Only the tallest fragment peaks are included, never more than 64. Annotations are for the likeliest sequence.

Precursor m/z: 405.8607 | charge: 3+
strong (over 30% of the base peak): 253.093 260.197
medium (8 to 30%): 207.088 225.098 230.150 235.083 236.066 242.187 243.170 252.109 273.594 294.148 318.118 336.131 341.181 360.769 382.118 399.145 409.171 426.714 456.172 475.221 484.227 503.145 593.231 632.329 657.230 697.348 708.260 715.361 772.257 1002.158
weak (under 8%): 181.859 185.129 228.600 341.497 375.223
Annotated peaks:
- b(2), 185.129
- y(2)-H2O, 242.187
- y(2)-NH3, 243.170
- y(2), 260.197
- y(3), 375.223
- y(5), 632.329
- y(6)-CH4SO, 715.361
Candidate peptides: {"AIDHM[Oxidation]QEDLK": 0.90}
PTMs: oxidation on M5
Chemical formula: C50H82N14O19S
Mass error: +0.1 ppm
Share of listed intensity explained: 25%
Bond coverage: 4 of 9
Source protein: Transcriptional regulator (CT1571, Q8KC55)
Position in protein: 208-217
Precursor neutral mass: 1214.560 Da
Order taken from the database: A1-I2, D3-M5, Q6-E7, L9-K10

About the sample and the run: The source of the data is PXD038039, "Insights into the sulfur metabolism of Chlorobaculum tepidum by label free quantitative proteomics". The analysed material came from Chlorobaculum tepidum TLS. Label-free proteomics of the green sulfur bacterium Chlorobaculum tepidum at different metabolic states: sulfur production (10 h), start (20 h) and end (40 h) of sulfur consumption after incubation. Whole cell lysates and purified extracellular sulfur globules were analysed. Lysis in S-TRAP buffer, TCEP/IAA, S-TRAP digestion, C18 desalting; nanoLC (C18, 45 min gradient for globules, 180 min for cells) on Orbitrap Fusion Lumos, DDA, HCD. Digest: trypsin. Acquired with HCD fragmentation.